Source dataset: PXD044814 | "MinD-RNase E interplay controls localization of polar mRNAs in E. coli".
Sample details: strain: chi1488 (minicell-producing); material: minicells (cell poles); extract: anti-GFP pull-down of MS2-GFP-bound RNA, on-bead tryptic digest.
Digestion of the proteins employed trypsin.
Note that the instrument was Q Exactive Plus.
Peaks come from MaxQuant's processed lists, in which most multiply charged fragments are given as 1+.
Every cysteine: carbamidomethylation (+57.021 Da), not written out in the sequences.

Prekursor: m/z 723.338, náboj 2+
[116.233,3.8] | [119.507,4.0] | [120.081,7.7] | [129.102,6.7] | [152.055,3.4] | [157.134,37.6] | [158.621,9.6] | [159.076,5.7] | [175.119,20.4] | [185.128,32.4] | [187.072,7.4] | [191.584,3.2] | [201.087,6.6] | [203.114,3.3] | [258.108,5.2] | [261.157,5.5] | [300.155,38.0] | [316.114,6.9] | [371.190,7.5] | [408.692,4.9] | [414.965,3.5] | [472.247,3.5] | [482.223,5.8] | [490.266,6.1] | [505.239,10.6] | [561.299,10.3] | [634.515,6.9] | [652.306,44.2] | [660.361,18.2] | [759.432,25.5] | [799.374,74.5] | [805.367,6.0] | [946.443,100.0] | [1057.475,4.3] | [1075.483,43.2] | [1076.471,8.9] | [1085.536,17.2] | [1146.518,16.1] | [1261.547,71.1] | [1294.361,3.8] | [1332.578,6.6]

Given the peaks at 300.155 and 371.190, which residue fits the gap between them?
The spacing comes out at 71.035. That corresponds to alanine (A), residue mass 71.037.

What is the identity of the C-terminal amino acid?
Arginine, R.

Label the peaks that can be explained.
946.443: y7
799.374: y6
1261.547: y10
652.306: y5
1075.483: y8
300.155: b3
157.134: a2
185.128: b2
175.119: y1
1146.518: y9
505.239: y4
120.081: imm F
371.190: b4
187.072: internal-AD
316.114: internal-DAE
1332.578: y11
201.087: internal-AE
482.223: b5-H2O
159.076: internal-AD-CO
258.108: internal-ADA
1057.475: y8-H2O

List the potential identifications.
1. LADAEFFFNTDR, confident

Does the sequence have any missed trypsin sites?
None were missed.

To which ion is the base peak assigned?
What appears at m/z 946.443 is y7, namely the last 7 residues (FFFNTDR), charge 1+.

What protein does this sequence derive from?
Glycine--tRNA ligase beta subunit (glyS, P67031), residues 327 to 338.

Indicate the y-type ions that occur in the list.
y1, y4, y5, y6, y7, y8, y9, y10 and y11.